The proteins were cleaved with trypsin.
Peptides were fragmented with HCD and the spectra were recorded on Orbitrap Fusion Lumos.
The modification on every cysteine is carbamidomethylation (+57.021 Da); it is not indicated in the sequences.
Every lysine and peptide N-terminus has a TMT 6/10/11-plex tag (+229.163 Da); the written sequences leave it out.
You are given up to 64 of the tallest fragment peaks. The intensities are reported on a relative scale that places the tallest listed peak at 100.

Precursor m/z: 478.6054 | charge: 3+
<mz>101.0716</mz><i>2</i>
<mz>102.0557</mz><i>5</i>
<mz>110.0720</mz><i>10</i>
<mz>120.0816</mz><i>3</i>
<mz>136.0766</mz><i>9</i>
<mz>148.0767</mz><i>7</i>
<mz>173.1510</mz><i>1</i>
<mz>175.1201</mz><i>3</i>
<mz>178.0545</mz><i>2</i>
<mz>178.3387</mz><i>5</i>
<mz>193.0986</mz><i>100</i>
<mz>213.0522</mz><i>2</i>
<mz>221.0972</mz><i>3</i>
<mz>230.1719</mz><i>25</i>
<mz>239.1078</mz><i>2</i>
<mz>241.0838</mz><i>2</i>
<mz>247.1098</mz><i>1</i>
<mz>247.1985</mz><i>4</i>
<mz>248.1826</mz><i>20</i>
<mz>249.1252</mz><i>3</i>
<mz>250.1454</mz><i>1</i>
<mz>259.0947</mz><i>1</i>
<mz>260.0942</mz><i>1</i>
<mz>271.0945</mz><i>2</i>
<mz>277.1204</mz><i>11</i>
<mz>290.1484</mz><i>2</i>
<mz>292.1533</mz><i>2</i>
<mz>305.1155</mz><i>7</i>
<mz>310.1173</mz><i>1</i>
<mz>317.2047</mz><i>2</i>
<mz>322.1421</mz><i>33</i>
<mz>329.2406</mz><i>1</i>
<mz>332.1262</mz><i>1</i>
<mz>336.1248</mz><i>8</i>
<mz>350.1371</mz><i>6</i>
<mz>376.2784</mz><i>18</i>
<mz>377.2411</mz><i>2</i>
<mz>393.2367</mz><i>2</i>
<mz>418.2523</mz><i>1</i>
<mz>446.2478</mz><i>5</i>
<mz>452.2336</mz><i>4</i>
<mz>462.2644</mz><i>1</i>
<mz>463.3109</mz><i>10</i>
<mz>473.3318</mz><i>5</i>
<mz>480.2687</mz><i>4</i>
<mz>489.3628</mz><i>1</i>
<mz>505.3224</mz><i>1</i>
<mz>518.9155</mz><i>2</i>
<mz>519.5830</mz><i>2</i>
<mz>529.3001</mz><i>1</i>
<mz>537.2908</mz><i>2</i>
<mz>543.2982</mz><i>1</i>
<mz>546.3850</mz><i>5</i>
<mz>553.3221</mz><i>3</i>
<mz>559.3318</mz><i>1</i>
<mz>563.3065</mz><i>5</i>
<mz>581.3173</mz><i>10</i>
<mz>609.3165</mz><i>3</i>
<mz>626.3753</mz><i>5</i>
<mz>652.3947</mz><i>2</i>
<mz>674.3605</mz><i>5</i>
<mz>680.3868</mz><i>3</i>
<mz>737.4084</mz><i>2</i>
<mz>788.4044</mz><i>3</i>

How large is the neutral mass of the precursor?
1432.794 Da, from (m/z − 1.00728) × 3.

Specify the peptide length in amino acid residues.
The peptide is 8 residues long.

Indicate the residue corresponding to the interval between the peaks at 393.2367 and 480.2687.
The match is serine (S): gap 87.0320, residue mass 87.0320.

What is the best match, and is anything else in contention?
YSTVQYSK
Confidence: very strong, 99%
Other possibilities: none

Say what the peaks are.
101.0716,imm Q
136.0766,imm Y
230.1719,tag ion
376.2784,y1
393.2367,b1
418.2523,y5-H2O(2+)
463.3109,y2
480.2687,b2
553.3221,a3
563.3065,b3-H2O
581.3173,b3
626.3753,y3
652.3947,a4
680.3868,b4
737.4084,y4-NH3

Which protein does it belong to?
Desmoglein-1 (DSG1, Q02413, Homo sapiens), residues 1042 to 1049.

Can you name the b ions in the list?
b1, b2, b3 and b4.

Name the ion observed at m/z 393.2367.
Ion: b1. m/z: 393.2367. Corresponds to the first residue (Y), charge 1+.

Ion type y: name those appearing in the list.
y1, y2 and y3.